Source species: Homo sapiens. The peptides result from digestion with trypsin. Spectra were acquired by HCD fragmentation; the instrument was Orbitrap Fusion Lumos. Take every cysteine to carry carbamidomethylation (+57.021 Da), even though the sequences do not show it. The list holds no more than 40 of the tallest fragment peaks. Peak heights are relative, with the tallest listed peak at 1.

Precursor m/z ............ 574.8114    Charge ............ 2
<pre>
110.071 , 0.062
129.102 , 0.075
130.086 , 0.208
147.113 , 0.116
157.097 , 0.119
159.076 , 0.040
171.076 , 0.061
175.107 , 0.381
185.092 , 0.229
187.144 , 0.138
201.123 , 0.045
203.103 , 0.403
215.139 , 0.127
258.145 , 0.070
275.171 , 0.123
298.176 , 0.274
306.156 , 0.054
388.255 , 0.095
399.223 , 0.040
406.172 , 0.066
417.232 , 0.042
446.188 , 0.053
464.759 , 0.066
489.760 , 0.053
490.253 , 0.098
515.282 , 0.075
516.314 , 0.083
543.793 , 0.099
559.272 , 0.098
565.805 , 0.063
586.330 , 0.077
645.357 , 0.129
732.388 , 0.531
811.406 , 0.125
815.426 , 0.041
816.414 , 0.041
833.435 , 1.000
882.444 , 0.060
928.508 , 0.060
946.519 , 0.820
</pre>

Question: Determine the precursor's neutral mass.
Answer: 1147.608 Da, which is the difference m/z − 1.00728 multiplied by 2.

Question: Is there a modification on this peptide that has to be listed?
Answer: No, there is none to report.

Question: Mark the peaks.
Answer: 147.113 (y1) | 275.171 (y2) | 388.255 (y3) | 516.314 (y4) | 645.357 (y5) | 732.388 (y6) | 833.435 (y7) | 946.519 (y8) | 203.103 (b2) | 417.232 (b4) | 129.102 (y1-H2O) | 130.086 (y1-NH3) | 258.145 (y2-NH3) | 815.426 (y7-H2O) | 816.414 (y7-NH3) | 928.508 (y8-H2O) | 464.759 (y8-H2O++) | 515.282 (y9-H2O++) | 185.092 (b2-H2O) | 298.176 (b3-H2O) | 399.223 (b4-H2O) | 175.107 (a2) | 565.805 (prec-H2O++) | 187.144 (internal TL-CO) | 215.139 (internal TL) | 446.188 (internal TSEQ)

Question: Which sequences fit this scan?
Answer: TTLTSEQIQK 0.99

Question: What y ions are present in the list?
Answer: y1, y2, y3, y4, y5, y6, y7 and y8.